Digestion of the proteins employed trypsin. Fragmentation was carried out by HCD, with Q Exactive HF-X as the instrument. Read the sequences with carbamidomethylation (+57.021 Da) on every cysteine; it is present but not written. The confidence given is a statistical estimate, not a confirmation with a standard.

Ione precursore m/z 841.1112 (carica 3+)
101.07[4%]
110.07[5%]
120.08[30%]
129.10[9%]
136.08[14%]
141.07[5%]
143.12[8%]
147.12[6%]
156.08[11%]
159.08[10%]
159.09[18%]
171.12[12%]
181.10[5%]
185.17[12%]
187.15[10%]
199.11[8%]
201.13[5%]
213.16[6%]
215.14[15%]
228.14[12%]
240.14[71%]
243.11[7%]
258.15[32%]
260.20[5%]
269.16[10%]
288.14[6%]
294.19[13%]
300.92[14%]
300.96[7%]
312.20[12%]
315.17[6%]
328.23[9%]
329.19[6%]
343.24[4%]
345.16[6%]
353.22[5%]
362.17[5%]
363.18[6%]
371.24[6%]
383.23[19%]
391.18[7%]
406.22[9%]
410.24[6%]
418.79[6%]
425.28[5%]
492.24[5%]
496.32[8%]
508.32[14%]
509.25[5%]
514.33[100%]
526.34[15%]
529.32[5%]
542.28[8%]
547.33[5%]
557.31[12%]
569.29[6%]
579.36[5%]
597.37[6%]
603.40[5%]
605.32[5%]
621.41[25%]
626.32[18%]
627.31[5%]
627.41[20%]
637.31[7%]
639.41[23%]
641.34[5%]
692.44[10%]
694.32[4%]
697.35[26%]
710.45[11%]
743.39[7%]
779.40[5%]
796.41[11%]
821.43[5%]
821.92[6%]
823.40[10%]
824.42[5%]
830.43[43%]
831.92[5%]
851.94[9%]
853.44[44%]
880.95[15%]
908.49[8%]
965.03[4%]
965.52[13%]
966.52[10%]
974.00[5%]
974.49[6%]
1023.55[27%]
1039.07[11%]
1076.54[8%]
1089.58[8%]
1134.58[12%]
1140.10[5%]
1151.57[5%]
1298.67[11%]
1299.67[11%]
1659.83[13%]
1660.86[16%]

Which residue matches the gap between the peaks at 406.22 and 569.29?
The gap equals 163.07 and corresponds to tyrosine (Y), which has a residue mass of 163.06.

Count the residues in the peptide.
23 residues in total.

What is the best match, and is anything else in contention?
GTVLGFWTPTYFQGIGVAGYHLH
Est. probability: 0.99
Competing matches: none close

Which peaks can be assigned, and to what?
101.07 immonium Q | 110.07 immonium H | 120.08 immonium F | 136.08 immonium Y | 141.07 b2-H2O | 143.12 internal-LG-CO | 156.08 y1 | 159.08 b2 | 159.09 immonium W | 171.12 internal-LG | 181.10 internal-TP-H2O | 185.17 internal-VL-CO | 199.11 internal-TP | 201.13 internal-TV | 213.16 internal-VL | 228.14 internal-GIG | 240.14 b3-H2O | 258.15 b3 | 269.16 y2 | 288.14 internal-WT | 343.24 a4 | 353.22 b4-H2O | 362.17 internal-PTY | 371.24 b4 | 391.18 internal-GFW | 406.22 y3 | 410.24 b5-H2O | 509.25 internal-PTYF | 557.31 b6-H2O | 569.29 y4 | 626.32 y5 | 637.31 internal-PTYFQ | 641.34 y12-NH3 2+ | 697.35 y6 | 743.39 b7-H2O | 796.41 y7 | 821.43 y15-H2O 2+ | 821.92 y15-NH3 2+ | 830.43 y15 2+ | 853.44 y8 | 880.95 y16 2+ | 966.52 y9 | 974.00 y17 2+ | 1023.55 y10 | 1134.58 y11-NH3 | 1298.67 y12 | 1299.67 y12 13C | 1659.83 y15

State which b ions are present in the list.
b2, b3 and b4.